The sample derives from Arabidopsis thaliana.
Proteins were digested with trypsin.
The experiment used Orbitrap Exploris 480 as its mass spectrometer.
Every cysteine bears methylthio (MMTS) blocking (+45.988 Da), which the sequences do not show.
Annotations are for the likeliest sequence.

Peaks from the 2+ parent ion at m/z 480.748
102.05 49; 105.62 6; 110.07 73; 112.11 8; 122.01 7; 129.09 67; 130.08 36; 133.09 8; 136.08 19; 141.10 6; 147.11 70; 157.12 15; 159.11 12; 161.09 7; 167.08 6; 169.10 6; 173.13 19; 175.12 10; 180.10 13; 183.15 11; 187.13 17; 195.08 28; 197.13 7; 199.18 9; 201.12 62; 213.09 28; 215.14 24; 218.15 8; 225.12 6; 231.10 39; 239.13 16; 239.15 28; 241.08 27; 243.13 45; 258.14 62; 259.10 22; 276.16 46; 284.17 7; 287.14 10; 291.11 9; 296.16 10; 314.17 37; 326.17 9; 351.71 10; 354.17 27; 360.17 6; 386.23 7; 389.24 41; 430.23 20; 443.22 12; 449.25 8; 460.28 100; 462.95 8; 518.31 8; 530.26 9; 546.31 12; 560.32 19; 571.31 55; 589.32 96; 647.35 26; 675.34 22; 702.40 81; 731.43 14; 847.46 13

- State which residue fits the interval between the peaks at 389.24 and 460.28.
  The step is 71.04; alanine (A) has residue mass 71.04 and matches it.

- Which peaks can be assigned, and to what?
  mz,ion
147.11,y1 +K
276.16,y2 +E
389.24,y3 +L
460.28,y4 +A
589.32,y5 +E
702.40,y6 +L
351.71,y6++
130.08,y1-NH3
571.31,y5-H2O
241.08,b2-H2O
354.17,b3-H2O
102.05,a1
231.10,a2
215.14,internal-EL-CO
225.12,internal-EL-H2O
243.13,internal-EL
296.16,internal-LEA-H2O
314.17,internal-LEA

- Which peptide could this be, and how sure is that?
  EELEALEK (99%)